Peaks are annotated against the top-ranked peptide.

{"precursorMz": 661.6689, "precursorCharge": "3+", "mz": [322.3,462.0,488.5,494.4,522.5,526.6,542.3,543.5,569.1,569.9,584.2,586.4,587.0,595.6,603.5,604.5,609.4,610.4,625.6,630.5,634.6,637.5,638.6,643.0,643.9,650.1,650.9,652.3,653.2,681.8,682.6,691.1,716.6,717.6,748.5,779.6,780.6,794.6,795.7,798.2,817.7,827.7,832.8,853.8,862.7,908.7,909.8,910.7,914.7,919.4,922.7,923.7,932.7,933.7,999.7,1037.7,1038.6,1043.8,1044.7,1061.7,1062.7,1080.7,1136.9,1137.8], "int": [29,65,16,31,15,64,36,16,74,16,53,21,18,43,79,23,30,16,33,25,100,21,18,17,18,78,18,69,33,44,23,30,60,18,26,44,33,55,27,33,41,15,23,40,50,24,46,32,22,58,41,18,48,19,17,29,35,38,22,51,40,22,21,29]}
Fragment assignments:
b8++: 462.0
y4: 488.5
y9-H2O++: 522.5
b9++: 526.6
b10++: 584.2
y10++: 595.6
y5: 603.5
y5 13C: 604.5
b11++: 634.6
y11-H2O++: 643.0
y11++: 652.3
b12++: 691.1
y6: 716.6
y6 13C: 717.6
b13++: 748.5
b7: 794.6
b7 13C: 795.7
b14++: 798.2
y7: 817.7
b15++: 862.7
y8-H2O: 914.7
b16++: 919.4
b8: 922.7
b8 13C: 923.7
y8: 932.7
y8 13C: 933.7
y9: 1061.7
y9 13C: 1062.7
Likeliest peptide: ILHSDDIQEDTLDVEIK [confident, 99%]
PTMs: none; Formula: C85H139N21O33; Monoisotopic mass: 1981.9844 Da; Cleavages seen: 11 of 16; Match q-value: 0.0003; Precursor neutral mass: 1981.985 Da

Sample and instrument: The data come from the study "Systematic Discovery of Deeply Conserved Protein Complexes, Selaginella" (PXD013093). Species sampled: Selaginella moellendorffii. Conditions of this sample: run type: fraction series; material: green tissue; extract: native protein extract, size exclusion chromatography; fraction: SEC fraction 30. Cleavage enzyme: trypsin. Measurements were performed with Orbitrap Fusion Lumos as the instrument. Fragment m/z values are accurate only to about 0.5.